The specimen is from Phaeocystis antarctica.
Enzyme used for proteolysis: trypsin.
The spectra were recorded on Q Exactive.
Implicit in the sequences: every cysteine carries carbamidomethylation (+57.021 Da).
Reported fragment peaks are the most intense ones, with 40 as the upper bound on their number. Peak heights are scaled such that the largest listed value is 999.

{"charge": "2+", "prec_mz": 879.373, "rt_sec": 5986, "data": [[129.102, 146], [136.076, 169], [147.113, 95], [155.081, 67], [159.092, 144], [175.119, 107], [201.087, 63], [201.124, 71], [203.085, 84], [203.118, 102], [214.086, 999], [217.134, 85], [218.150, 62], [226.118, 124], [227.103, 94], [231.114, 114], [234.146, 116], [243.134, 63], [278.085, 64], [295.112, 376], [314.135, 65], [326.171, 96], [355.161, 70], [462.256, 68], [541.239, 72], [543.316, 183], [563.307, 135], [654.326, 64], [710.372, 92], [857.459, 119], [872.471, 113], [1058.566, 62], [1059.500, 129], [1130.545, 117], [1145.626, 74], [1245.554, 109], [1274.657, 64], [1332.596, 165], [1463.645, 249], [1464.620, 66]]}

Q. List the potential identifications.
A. FM(+15.99)MSDASDFFTDLSK, 99%

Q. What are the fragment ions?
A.
mz,ion
129.10,y1-H2O
147.11,y1
231.11,b2-CH4SO
234.15,y2
295.11,b2
462.26,y4
563.31,y5
710.37,y6
1059.50,y9
1130.55,y10
1245.55,y11
1332.60,y12
1463.65,y13

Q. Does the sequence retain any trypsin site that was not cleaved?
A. None.

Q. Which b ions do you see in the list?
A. b2.